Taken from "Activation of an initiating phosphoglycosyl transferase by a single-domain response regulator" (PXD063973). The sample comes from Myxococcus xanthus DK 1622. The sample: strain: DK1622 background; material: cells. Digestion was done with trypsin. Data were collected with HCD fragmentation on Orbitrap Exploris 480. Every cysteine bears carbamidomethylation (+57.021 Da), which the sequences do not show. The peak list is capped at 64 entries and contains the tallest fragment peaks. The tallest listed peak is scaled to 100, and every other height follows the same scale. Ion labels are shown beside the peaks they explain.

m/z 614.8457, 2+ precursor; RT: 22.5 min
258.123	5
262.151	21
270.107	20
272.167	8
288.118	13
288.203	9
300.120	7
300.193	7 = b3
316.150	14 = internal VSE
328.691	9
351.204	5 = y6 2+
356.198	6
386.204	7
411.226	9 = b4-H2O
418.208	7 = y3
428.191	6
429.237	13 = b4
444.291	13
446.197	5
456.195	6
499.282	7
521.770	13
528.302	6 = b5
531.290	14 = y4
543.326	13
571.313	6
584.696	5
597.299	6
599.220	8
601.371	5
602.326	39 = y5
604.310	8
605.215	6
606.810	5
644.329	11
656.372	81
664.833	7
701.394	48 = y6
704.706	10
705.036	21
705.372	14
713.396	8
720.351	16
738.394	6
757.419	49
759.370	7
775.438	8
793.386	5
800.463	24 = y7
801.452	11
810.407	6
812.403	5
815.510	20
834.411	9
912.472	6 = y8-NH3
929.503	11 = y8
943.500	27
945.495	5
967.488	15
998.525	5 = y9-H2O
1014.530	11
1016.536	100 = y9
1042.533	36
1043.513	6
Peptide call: LVSEVVALNER (firm, 99%)
Elemental formula: C53H93N15O18
Mass error: -4.4 ppm
Cleavages seen: 7 of 10
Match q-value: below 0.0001
Organism: Myxococcus xanthus
Observed mass: 1227.677 Da
Order taken from the database: L1-V2, N9-R11
Looks chimeric with: ESAWTPDVVAR, charge 2, m/z 615.81; its peaks: b3 at 288.118, y4 at 444.291, y6 at 656.372, y7 at 757.419, y8 at 943.500